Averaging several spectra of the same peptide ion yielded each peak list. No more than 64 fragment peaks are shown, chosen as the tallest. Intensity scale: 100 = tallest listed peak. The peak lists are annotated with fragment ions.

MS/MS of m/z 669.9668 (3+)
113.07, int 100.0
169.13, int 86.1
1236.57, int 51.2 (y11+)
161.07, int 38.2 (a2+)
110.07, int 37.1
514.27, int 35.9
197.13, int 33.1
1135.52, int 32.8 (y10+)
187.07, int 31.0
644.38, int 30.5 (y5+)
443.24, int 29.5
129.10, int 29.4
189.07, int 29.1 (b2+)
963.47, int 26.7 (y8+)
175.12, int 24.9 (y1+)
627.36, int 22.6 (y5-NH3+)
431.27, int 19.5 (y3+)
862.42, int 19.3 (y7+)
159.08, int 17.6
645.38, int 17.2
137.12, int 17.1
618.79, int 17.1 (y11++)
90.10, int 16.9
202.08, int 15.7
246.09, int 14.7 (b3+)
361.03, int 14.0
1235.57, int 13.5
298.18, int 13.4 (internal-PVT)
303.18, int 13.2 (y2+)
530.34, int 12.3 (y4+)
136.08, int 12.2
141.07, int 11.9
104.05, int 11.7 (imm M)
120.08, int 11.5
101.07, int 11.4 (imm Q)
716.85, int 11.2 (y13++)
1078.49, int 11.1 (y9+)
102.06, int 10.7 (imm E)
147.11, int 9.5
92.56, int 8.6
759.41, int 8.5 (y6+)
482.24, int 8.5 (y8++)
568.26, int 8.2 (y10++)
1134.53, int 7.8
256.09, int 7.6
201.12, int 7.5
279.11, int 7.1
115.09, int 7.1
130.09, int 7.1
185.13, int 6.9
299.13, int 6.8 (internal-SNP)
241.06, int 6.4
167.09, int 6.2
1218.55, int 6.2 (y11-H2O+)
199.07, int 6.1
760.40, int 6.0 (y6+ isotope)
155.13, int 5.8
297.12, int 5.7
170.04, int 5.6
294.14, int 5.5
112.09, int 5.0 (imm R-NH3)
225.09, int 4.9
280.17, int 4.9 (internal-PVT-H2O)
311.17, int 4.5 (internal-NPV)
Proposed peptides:
  GMGESNPVTGN(deam)TCDNVKQR	secure
Mods: deamidation on N11; Elemental formula: C78H130N26O32S2; Intensity explained: 43%; Bonds covered: 14 of 18; Order not fixed by the main ion series: G1-M2, E4-N6, P7-V8

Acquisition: Material from Escherichia coli was analysed. The fragmentation method was HCD.